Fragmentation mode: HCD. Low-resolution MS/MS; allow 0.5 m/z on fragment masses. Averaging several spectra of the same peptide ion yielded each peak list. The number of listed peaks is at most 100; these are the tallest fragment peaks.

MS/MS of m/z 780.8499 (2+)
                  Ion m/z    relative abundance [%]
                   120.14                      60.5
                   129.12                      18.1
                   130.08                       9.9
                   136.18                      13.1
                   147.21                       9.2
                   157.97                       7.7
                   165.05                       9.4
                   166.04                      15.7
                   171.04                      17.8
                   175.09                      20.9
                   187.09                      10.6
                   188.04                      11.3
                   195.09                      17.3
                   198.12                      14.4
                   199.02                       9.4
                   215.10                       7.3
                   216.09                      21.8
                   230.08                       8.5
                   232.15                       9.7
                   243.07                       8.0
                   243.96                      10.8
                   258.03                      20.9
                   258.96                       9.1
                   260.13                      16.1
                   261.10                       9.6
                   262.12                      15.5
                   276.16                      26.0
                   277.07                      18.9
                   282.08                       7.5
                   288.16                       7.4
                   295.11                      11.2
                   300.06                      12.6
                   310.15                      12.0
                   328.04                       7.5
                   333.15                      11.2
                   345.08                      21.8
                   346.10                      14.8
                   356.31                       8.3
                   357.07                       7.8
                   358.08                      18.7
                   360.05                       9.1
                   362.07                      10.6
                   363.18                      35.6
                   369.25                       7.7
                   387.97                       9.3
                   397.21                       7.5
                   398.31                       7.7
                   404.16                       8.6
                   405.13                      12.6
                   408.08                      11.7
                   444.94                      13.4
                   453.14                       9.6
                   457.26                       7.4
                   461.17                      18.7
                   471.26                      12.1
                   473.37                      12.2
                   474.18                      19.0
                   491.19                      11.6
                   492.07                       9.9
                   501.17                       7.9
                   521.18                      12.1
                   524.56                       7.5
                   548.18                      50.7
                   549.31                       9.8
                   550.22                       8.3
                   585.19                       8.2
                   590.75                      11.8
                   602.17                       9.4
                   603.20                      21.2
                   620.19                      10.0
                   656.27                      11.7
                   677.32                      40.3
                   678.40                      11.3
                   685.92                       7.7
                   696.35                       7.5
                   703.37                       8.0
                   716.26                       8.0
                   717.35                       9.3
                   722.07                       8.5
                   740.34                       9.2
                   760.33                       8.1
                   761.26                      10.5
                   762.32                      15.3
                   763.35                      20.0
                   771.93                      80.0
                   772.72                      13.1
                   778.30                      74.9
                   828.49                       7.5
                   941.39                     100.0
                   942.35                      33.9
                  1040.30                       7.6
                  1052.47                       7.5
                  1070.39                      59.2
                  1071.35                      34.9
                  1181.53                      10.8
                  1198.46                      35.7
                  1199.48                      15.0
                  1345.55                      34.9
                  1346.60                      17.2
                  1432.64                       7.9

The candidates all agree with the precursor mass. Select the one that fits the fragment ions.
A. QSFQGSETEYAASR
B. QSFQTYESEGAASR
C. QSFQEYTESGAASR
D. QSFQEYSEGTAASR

C, which is QSFQEYTESGAASR. Count of matched b and y ions: 13 for A, 14 for B, 18 for C and 16 for D.

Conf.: confident
Peak assignments: y9 = 941.39 | prec-H2O^2+ = 771.93 | y8 = 778.30 | immonium F = 120.14 | y10 = 1070.39 | y6 = 548.18 | y7 = 677.32 | y11 = 1198.46 | b3 = 363.18 | y12 = 1345.55 | y10 isotope = 1071.35 | y9 isotope = 942.35 | b2 = 216.09 | b3-H2O = 345.08 | b5-NH3 = 603.20 | y1 = 175.09 | b4-NH3 = 474.18 | y5 = 461.17 | y12 isotope = 1346.60 | y2 = 262.12 | y11 isotope = 1199.48 | b2-H2O = 198.12 | y9^2+ = 471.26 | b4 = 491.19 | a2 = 188.04 | y7 isotope = 678.40 | y3 = 333.15 | y8-NH3 = 761.26 | b5 = 620.19 | y6 isotope = 549.31 | b5-H2O = 602.17 | y4 = 404.16 | y8-H2O = 760.33 | y13 = 1432.64 | y1-NH3 = 157.97 | y10-H2O = 1052.47